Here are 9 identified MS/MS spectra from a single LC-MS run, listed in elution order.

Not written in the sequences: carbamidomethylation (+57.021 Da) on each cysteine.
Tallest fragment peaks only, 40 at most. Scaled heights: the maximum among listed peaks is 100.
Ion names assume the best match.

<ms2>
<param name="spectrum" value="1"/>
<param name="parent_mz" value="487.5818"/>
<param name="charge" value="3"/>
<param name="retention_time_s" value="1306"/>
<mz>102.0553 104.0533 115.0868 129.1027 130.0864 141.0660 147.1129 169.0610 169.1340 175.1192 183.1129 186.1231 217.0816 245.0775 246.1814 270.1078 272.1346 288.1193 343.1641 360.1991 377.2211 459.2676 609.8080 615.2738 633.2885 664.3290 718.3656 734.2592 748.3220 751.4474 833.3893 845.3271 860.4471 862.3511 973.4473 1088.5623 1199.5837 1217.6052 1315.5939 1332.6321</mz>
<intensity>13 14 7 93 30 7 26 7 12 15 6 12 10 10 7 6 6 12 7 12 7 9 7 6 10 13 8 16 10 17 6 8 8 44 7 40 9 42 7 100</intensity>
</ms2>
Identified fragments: y1 (175.1192); y3 (360.1991); y4 (459.2676); y6 (718.3656); y7 (833.3893); y9 (1088.5623); y10 (1217.6052); y11 (1332.6321); y2-NH3 (272.1346); y10-H2O (1199.5837); y11-NH3 (1315.5939); immonium E (102.0553); immonium M (104.0533)
Possible identities: {"KDEVRDQMVANR": 0.99}
Formula: C58H101N21O21S
Precursor mass error: +2.3 ppm
Order not fixed by the main ion series: V4-R5, Q7-M8, A10-N11

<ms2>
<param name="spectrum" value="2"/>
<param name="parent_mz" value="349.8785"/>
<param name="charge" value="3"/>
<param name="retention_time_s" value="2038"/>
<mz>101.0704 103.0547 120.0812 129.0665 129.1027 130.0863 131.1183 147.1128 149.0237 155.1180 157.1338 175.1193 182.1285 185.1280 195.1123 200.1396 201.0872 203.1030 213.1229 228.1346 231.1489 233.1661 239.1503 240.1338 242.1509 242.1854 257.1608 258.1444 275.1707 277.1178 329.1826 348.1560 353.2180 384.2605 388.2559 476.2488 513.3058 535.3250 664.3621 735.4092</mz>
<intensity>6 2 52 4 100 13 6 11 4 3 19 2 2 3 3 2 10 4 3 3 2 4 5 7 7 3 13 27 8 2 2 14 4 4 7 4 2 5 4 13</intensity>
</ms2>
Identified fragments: y1 (147.1128); y2 (275.1707); y3 (388.2559); y4 (535.3250); y5 (664.3621); y6 (735.4092); b2 (185.1280); b4 (384.2605); b5 (513.3058); y1-H2O (129.1027); y1-NH3 (130.0863); y2-H2O (257.1608); y2-NH3 (258.1444); a2 (157.1338); internal-KA (200.1396); internal-AE (201.0872); internal-LQ (242.1509); internal-LK (242.1854); internal-EF (277.1178); internal-KAE (329.1826); internal-AEF (348.1560); internal-KAEF (476.2488); immonium Q (101.0704); immonium F (120.0812)
Possible identities: {"ALKAEFLQK": 0.99}
Formula: C49H82N12O13
Precursor mass error: +1.2 ppm
Order not fixed by the main ion series: A1-L2

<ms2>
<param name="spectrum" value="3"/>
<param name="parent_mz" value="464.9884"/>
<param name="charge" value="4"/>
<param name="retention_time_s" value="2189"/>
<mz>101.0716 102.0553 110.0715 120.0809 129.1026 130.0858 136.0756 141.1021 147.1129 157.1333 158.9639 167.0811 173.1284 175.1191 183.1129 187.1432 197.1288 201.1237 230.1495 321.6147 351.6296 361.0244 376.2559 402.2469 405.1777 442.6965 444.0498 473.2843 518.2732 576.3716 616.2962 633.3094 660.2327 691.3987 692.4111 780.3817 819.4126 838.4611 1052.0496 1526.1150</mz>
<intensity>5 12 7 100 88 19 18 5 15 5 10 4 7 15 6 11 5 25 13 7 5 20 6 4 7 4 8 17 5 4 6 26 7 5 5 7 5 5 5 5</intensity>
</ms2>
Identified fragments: y1 (147.1129); y3 (376.2559); y5 (576.3716); y6 (691.3987); y7 (838.4611); y1-H2O (129.1026); y1-NH3 (130.0858); internal-EKM[Oxidation] (405.1777); immonium E (102.0553); immonium F (120.0809)
Possible identities: {"IEKM[Oxidation]EVDGTFDSLTKK": 0.90}
Formula: C80H133N19O29S
Precursor mass error: +0.4 ppm
Order not fixed by the main ion series: I1-T9, S12-L13, T14-K15

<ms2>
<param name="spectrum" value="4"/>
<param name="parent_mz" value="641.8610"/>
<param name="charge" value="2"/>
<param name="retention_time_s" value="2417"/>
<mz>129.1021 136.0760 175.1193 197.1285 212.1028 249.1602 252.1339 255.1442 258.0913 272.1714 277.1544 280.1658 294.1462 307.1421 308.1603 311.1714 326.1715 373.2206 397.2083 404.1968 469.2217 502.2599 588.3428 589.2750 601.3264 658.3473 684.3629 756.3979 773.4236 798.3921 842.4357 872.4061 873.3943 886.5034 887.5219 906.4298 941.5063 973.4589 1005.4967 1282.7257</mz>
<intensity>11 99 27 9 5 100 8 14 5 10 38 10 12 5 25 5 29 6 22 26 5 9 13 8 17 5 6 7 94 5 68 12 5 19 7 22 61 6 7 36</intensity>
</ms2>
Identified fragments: y1 (175.1193); y5 (588.3428); y7 (773.4236); y8 (886.5034); b3 (326.1715); b4 (397.2083); y7-NH3 (756.3979); b3-H2O (308.1603)
Possible identities: {"[Gln->pyro-Glu]-QTLAIGQGEVKR": 0.90}
Formula: C55H95N17O18
Precursor mass error: +2.6 ppm
Order not fixed by the main ion series: Q1-L3, G6-Q7, G8-K11
Probable co-eluting peptide: YLVGTM[Oxidation]VETPR (2+, m/z 641.33): y2 (272.1714); b2 (277.1544); y3 (373.2206); y4 (502.2599); y5 (601.3264); y8 (906.4298); y9 (1005.4967)

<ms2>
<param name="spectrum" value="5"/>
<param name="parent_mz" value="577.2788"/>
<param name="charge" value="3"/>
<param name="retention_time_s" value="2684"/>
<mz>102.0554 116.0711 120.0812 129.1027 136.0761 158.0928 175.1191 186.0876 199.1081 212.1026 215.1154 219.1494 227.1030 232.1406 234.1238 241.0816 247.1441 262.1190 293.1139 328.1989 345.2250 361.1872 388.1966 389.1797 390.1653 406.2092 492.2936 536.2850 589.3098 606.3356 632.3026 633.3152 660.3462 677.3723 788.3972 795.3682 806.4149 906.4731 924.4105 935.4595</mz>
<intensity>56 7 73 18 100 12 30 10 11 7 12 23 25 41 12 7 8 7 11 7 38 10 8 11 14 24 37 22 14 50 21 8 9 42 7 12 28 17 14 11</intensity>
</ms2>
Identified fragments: y1 (175.1191); y2 (232.1406); y3 (345.2250); y4 (492.2936); y5 (606.3356); y6 (677.3723); y7 (806.4149); y8 (935.4595); b3 (406.2092); b5 (632.3026); b6 (795.3682); b7 (924.4105); y1-NH3 (158.0928); y2-NH3 (215.1154); y3-NH3 (328.1989); y5-NH3 (589.3098); y6-NH3 (660.3462); b3-H2O (388.1966); b3-NH3 (389.1797); internal-AN (186.0876); internal-PE-CO (199.1081); internal-NP (212.1026); internal-PE (227.1030); internal-NF-CO (234.1238); internal-NF (262.1190); internal-EY (293.1139); internal-PEY (390.1653); immonium E (102.0554); immonium F (120.0812); immonium Y (136.0761)
Possible identities: {"KYNPEYEEANFLGR": 0.99}
Formula: C78H112N20O25
Precursor mass error: +2.2 ppm
Order not fixed by the main ion series: K1-N3, P4-E5

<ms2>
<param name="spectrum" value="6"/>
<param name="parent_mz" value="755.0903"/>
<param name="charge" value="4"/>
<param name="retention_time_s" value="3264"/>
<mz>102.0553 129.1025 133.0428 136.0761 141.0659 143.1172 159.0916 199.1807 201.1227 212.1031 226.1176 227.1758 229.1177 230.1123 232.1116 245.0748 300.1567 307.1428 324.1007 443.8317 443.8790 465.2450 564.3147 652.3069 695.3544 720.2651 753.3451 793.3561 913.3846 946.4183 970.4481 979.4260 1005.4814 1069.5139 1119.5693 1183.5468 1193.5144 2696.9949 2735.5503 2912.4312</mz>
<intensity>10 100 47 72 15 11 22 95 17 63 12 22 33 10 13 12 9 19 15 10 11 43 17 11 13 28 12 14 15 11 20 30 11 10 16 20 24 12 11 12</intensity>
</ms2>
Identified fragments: y2 (307.1428); y6 (793.3561); y7 (979.4260); y9 (1193.5144); b2 (227.1758); b8 (946.4183); y1-H2O (129.1025); a2 (199.1807); immonium E (102.0553); immonium C(cam) (133.0428); immonium Y (136.0761); immonium W (159.0916)
Possible identities: {"IISDKNCDVVEYCVEDVWDENKCK": 0.90}
Formula: C127H197N33O46S3
Precursor mass error: +2.3 ppm
Order not fixed by the main ion series: S3-D8, V9-E15, D16-V17, D19-K22, C23-K24

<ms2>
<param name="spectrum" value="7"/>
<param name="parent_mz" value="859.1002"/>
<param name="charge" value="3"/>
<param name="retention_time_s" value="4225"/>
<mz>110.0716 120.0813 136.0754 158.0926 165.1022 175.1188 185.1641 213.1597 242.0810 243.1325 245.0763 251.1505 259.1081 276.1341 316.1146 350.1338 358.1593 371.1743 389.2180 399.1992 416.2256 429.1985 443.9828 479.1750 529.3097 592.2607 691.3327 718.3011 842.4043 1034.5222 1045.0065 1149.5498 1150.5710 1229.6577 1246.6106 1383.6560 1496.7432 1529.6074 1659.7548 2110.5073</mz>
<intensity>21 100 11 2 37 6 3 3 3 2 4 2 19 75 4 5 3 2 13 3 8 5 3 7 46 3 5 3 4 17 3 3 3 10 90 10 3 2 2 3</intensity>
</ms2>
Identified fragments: y1 (175.1188); y4 (416.2256); y5 (529.3097); y10 (1034.5222); y11 (1149.5498); y12 (1246.6106); y13 (1383.6560); y14 (1496.7432); y21 2+ (1150.5710); b2 (276.1341); b3 (389.2180); y1-NH3 (158.0926); y4-NH3 (399.1992); b2-NH3 (259.1081); internal-IV-CO (185.1641); internal-IV (213.1597); internal-EI (243.1325); internal-DE (245.0763); internal-LH (251.1505); internal-ADE (316.1146); internal-YAD (350.1338); internal-DEI (358.1593); internal-ADEI (429.1985); internal-YADE (479.1750); immonium H (110.0716); immonium F (120.0813); immonium Y (136.0754)
Possible identities: {"FQIVYADEILHPDSGFVDLPSGR": 0.90}
Formula: C118H175N29O36
Precursor mass error: +1.3 ppm
Order not fixed by the main ion series: F1-Q2, V4-I9, S14-D18, P20-G22

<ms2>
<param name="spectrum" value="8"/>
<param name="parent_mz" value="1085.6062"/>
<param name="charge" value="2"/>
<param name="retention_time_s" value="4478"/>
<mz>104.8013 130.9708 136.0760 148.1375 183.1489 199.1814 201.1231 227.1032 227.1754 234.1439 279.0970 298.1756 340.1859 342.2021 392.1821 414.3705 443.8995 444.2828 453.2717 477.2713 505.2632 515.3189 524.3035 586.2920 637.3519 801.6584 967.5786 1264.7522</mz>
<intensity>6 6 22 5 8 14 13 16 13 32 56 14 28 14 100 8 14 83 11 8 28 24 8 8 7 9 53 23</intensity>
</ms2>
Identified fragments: y2 (234.1439); y4 (444.2828); y5 (515.3189); y9 (967.5786); y12 (1264.7522); b2 (279.0970); b3 (392.1821); b4 (505.2632); a4 (477.2713); internal-LI-CO (199.1814); internal-IS (201.1231); internal-PE (227.1032); internal-LI (227.1754); internal-PSL (298.1756); internal-LPE (340.1859); internal-DLI (342.2021); internal-LPEI (453.2717); internal-PEIIA (524.3035); internal-PSLPEI (637.3519); immonium Y (136.0760)
Possible identities: {"YDLIISSNPSLPEIIAPISK": 0.90}
Formula: C100H164N22O31
Precursor mass error: +2.1 ppm
Order not fixed by the main ion series: Y1-D2, I5-N8, P9-L11, P12-I15, P17-I18, S19-K20

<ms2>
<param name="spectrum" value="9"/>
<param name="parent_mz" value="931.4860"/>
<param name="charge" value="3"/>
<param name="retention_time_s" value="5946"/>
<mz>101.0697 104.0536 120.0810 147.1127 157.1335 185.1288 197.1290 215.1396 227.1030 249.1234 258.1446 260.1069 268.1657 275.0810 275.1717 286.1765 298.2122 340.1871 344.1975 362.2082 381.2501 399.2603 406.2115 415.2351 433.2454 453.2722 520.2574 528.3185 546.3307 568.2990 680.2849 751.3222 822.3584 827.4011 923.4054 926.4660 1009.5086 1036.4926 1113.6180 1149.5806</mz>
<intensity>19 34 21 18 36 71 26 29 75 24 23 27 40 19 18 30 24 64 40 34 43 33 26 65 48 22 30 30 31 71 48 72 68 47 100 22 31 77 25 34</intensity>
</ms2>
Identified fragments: y1 (147.1127); y2 (275.1717); y3 (406.2115); y4 (520.2574); y5 (680.2849); y6 (751.3222); y7 (822.3584); y8 (923.4054); y9 (1036.4926); y10 (1149.5806); b2 (185.1288); b3 (298.2122); b4 (399.2603); b5 (546.3307); b10 (1113.6180); y2-NH3 (258.1446); b4-H2O (381.2501); b5-H2O (528.3185); a2 (157.1335); internal-IT-H2O (197.1290); internal-IT (215.1396); internal-PE (227.1030); internal-TF (249.1234); internal-MQ (260.1069); internal-AIT-H2O (268.1657); internal-CN (275.0810); internal-AIT (286.1765); internal-PEI (340.1871); internal-ITF-H2O (344.1975); internal-ITF (362.2082); internal-AITF (433.2454); internal-PEIL (453.2722); internal-PEILD (568.2990); immonium Q (101.0697); immonium M (104.0536); immonium F (120.0810)
Possible identities: {"LAITFPEILDMQVTAIITAACNMQK": 0.99}
Formula: C123H206N30O37S3
Precursor mass error: +1.4 ppm
Order not fixed by the main ion series: L1-A2, P6-D10, M11-A15

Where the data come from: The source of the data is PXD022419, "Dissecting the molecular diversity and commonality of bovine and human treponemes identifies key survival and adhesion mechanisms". Experimental condition: material: cell pellet. The peptides result from digestion with trypsin. Note that the instrument was Q Exactive.